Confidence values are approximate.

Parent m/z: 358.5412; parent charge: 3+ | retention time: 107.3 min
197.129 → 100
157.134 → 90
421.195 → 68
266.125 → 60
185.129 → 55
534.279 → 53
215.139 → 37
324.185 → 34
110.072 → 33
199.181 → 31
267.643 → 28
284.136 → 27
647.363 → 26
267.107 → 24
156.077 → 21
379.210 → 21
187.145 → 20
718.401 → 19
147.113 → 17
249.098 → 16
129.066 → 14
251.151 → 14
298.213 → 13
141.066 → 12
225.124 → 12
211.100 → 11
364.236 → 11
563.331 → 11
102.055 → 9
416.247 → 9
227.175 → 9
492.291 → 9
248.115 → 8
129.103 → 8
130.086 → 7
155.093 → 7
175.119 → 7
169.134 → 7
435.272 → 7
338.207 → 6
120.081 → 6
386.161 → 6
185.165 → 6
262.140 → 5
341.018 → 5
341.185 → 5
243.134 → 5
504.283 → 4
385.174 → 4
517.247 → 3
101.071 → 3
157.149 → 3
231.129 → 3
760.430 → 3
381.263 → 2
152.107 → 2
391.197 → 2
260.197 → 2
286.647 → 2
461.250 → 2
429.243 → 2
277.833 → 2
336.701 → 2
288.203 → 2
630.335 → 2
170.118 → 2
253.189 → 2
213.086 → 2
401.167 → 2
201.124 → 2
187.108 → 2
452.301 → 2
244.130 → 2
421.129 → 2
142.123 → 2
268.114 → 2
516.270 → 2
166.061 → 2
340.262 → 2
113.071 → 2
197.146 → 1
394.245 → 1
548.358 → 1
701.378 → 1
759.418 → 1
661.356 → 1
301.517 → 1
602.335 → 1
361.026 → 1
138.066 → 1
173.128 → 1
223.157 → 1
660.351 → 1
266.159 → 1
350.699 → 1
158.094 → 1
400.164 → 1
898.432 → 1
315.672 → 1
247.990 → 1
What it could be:
#1 ELLALIHQH, almost certain
Calculated mass: 1072.6029 Da; Share of listed intensity explained: 50%; Bonds covered: 7 of 8; Stretches of unproven order: E1-L2
Fragment matches:
m/z 101.071: imm(Q)
m/z 102.055: a1
m/z 110.072: imm(H)
m/z 138.066: y1-18
m/z 156.077: y1
m/z 211.100: y3^2
m/z 215.139: a2
m/z 225.124: b2-18
m/z 243.134: b2
m/z 266.125: y2-18
m/z 267.107: y2-17
m/z 267.643: y4^2
m/z 277.833: y7^3
m/z 284.136: y2
m/z 298.213: int. LLA
m/z 315.672: y5-17^2
m/z 324.185: y5^2
m/z 338.207: b3-18
m/z 364.236: int. LIH
m/z 379.210: int. IHQ
m/z 416.247: y7^2
m/z 421.195: y3
m/z 435.272: int. ALIH
m/z 492.291: int. LIHQ
m/z 516.270: y4-18
m/z 534.279: y4
m/z 630.335: y5-17
m/z 647.363: y5
m/z 701.378: y6-17
m/z 718.401: y6

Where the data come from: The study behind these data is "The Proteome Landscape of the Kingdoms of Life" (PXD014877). The sample: organism: Gallus gallus; fraction: high-pH fraction 7. Protease used: trypsin. Spectra were acquired by HCD fragmentation; the instrument was Q Exactive.